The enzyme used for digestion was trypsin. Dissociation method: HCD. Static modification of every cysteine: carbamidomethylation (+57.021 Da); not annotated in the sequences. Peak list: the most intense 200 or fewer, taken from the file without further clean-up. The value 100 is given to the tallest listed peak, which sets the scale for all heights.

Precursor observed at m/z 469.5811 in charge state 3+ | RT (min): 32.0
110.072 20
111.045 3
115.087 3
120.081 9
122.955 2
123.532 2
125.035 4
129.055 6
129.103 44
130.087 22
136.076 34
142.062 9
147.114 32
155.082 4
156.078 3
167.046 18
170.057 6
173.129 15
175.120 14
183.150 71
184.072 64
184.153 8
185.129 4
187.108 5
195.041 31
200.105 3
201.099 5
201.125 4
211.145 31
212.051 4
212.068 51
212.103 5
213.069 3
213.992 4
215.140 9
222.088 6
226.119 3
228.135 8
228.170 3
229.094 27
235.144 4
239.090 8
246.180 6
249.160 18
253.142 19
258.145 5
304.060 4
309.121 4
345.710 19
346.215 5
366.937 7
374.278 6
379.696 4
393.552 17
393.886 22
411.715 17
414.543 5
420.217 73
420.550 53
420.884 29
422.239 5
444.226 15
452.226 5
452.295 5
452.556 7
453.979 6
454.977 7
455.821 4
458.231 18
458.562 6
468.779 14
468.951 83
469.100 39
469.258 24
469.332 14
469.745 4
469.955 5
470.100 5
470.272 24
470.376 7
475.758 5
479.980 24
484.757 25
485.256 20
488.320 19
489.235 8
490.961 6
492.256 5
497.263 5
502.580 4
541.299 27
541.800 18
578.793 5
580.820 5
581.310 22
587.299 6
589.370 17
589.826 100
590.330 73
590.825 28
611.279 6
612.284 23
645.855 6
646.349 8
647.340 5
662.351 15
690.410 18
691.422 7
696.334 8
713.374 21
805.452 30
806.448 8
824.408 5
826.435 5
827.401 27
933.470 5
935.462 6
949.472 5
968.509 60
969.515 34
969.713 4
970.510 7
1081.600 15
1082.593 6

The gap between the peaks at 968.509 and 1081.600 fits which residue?
Between the peaks lies a gap of 113.091, matching leucine or isoleucine (L/I), for which the residue mass is 113.084.

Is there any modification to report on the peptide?
No reportable modification.

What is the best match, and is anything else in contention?
* NNPLYDTTNKVK | 0.99

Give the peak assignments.
589.826 (y10 2+); 590.330 (y10 2+ isotope); 968.509 (y8); 212.068 (b2-NH3); 129.103 (y1-H2O); 136.076 (Imm-Y); 969.515 (y8 isotope); 147.114 (y1); 805.452 (y7); 229.094 (b2); 541.299 (y9 2+); 484.757 (y8 2+); 581.310 (y10-NH3 2+); 130.087 (y1-NH3); 393.886 (y10 3+ isotope); 485.256 (y8 2+ isotope); 345.710 (y6 2+); 488.320 (y4); 541.800 (y9 2+ isotope); 690.410 (y6); 393.552 (y10 3+); 589.370 (y5); 1081.600 (y9); 806.448 (y7 isotope); 489.235 (internal PLYD); 374.278 (y3); 246.180 (y2); 580.820 (y10-H2O 2+); 475.758 (y8-H2O 2+); 346.215 (y6 2+ isotope); 201.099 (a2); 309.121 (b3-NH3); 213.069 (b2-NH3 isotope); 228.170 (y2-H2O)